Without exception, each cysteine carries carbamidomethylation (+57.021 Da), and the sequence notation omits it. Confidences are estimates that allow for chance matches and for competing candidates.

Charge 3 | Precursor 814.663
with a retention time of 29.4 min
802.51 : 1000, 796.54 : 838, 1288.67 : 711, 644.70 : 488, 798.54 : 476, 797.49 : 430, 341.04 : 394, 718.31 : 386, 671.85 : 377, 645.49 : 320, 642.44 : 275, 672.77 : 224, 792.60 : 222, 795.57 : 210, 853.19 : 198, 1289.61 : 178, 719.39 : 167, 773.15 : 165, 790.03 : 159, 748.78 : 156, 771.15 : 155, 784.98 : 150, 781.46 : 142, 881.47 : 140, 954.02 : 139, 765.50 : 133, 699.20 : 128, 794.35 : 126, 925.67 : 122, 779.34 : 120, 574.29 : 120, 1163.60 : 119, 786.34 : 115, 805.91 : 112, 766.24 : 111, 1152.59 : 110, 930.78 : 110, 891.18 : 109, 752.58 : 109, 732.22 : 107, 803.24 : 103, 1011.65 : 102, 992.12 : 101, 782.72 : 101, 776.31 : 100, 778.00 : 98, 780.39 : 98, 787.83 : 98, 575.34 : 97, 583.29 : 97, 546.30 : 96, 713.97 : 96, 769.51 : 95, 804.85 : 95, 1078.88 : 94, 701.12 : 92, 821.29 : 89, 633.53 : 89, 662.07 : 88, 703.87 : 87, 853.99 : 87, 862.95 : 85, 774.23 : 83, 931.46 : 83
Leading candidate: DGNDSGSESGLESGSESEEEERR 90%
Formula: C91H144N30O49
Calculated monoisotopic mass: 2440.9698 Da
Matched intensity: 12%
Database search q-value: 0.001
Measured neutral mass: 2440.967 Da
What each peak is:
* 546.30 = b6
* 718.31 = y5
* 719.39 = y5 13C
* 798.54 = b17²⁺
* 862.95 = b18²⁺
* 992.12 = b20²⁺
* 1078.88 = y20²⁺

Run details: The proteins were cleaved with trypsin. Acquired with CID fragmentation. Fragment masses are of low resolution, good to about 0.5 m/z.